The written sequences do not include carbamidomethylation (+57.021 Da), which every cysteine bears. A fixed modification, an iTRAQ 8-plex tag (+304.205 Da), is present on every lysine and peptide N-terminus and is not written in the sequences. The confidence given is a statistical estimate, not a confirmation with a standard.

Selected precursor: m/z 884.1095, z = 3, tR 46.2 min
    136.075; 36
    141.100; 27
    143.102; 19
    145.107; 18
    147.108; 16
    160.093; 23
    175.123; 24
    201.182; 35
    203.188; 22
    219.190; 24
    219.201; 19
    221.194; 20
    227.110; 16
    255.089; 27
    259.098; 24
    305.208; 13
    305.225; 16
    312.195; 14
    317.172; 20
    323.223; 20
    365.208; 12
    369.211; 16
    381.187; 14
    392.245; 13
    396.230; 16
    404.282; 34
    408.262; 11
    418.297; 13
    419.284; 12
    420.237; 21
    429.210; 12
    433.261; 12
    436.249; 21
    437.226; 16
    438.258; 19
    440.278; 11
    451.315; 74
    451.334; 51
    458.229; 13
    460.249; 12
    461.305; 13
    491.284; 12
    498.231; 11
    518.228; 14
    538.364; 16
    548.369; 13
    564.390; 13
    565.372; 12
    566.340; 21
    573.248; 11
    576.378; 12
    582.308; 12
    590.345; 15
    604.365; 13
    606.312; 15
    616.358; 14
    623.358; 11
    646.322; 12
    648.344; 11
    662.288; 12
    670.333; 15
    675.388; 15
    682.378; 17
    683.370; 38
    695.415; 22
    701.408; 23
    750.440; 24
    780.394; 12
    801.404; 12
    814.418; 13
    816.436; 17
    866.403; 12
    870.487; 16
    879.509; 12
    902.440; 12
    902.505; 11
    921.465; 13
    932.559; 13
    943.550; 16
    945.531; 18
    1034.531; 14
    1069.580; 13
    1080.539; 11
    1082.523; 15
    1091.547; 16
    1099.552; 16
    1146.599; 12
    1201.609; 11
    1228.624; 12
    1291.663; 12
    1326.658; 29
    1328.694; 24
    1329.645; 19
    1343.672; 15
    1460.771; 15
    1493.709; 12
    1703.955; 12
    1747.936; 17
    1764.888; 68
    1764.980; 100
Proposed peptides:
1. DGLTDDLGAEAMMM[Oxidation]EALDK: low
2. DGLTDDLGAEAMM[Oxidation]MEALDK: very low
Ions assigned, taking the likeliest candidate: 451.32 (y1); 566.34 (y2); 420.24 (b1); 1091.55 (b8); 590.35 (b3); 1034.53 (b7); 392.25 (a1); 921.47 (b6); 1493.71 (b12); 879.51 (y5)

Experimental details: Material from Arachis hypogaea was analysed. Experimental condition: run type: fraction series; material: shell; extract: high-pH reversed-phase peptide fraction; itraq channels: mixed treatment conditions. Digested with trypsin. Note that the instrument was TripleTOF 5600.